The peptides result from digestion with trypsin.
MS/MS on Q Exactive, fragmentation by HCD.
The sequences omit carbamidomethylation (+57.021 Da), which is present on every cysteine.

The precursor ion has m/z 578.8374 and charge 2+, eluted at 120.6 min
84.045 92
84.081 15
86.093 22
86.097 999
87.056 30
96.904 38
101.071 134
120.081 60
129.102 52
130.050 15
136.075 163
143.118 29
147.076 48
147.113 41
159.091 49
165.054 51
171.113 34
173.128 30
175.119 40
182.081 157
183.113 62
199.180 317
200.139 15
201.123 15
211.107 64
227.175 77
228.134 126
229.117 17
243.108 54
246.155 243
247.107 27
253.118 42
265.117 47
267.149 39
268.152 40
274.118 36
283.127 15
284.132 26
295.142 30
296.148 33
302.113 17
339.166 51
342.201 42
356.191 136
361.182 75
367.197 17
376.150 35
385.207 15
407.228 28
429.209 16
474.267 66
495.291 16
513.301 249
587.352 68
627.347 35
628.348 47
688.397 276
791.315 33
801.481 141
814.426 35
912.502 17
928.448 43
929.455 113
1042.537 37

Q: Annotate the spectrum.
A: 175.12 [y1+ +R]; 246.16 [y2+ +A]; 361.18 [y3+ +D]; 474.27 [y4+ +I]; 587.35 [y5+ +L]; 688.40 [y6+ +T]; 801.48 [y7+ +L]; 228.13 [b2+ +LN]; 356.19 [b3+ +Q]; 211.11 [b2-NH3+]; 339.17 [b3-NH3+]; 200.14 [a2+]; 199.18 [internal-LI-CO]; 201.12 [internal-ID-CO]; 227.18 [internal-LI]; 229.12 [internal-ID]; 243.11 [internal-NQ]; 342.20 [internal-LID]; 84.05 [Q-NH3 immonium]; 86.10 [L/I immonium]; 87.06 [N immonium]; 101.07 [Q immonium]

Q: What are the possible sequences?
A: LNQLTLIDAR
Reliability: 0.99

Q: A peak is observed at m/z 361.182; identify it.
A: m/z 361.182 is labelled y3+, which refers to the last 3 residues (DAR), charge 1+.

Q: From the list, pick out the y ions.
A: y1, y2, y3, y4, y5, y6 and y7.

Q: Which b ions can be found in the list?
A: b2 and b3.

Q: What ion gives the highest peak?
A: That peak, m/z 86.097, is L/I immonium: the immonium ion of leucine or isoleucine.